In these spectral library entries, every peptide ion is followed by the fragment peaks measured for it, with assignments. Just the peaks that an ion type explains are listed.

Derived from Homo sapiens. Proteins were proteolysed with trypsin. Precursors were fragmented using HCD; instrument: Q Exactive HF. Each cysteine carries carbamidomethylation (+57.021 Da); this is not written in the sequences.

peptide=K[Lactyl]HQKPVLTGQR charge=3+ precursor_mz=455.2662
(266.125) 14 internal HQ
(310.186) 16 a2
(338.182) 70 b2
(346.198) 16 b5(2+)
(360.198) 34 y3
(461.247) 100 y4
(466.240) 16 b3
(574.332) 78 y5
(594.343) 13 b4
(770.451) 29 y7
Match confidence: high, 90%